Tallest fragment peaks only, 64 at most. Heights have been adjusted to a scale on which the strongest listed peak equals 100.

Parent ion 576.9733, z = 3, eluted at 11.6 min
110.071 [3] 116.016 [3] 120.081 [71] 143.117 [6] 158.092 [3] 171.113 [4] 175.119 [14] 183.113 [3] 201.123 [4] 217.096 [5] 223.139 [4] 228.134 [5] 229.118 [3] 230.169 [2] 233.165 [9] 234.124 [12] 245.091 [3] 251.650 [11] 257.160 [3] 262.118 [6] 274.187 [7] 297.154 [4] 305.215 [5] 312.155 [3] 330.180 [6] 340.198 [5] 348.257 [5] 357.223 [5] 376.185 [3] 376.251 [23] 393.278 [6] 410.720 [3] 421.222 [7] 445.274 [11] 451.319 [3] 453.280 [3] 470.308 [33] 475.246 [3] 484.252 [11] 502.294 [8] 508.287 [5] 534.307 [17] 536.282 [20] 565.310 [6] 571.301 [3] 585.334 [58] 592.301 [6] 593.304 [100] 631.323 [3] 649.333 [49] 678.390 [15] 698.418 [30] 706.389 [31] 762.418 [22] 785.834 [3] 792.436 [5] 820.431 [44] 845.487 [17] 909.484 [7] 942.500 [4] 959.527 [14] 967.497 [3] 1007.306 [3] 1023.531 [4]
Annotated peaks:
175.119	y1
274.187	y2
421.222	y3
534.307	y4
649.333	y5
762.418	y6
909.484	y7
1023.531	y8
376.251	b1
536.282	b2
593.304	b3
706.389	b4
820.431	b5
967.497	b6
158.092	y1-NH3
257.160	y2-NH3
357.223	y3-CH4SO
470.308	y4-CH4SO
585.334	y5-CH4SO
631.323	y5-H2O
698.418	y6-CH4SO
845.487	y7-CH4SO
959.527	y8-CH4SO
348.257	a1
508.287	a2
565.310	a3
678.390	a4
792.436	a5
571.301	precursor-NH3+++
143.117	int(GL-CO)
171.113	int(GL)
201.123	int(ID-CO)
228.134	int(LN)
229.118	int(ID)
234.124	int(NF-CO)
262.118	int(NF)
376.185	int(FID)
120.081	imm(F)
305.215	cleaved tag
Suggested sequence: [TMTpro]-AC[Carbamidomethyl]GLNFIDLM[Oxidation]VR (99%)
Modified residues: a TMTpro tag on the N-terminus, carbamidomethylation on C2 and oxidation on M10 | Precursor error: -2.5 ppm | Share of listed intensity explained: 84% | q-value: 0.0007 | From protein: Synaptic vesicle membrane protein VAT-1 homolog-like (VAT1L, Q9HCJ6) | Measured neutral mass: 1727.898 Da

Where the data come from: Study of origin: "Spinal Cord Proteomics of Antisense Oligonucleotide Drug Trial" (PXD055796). This one is from Homo sapiens. Sample conditions: run type: fraction series; material: spinal cord tissue; extract: high-pH reversed-phase peptide fraction; fraction: 24. Protease used: trypsin. The spectra come from Orbitrap Astral, and fragmentation was by HCD.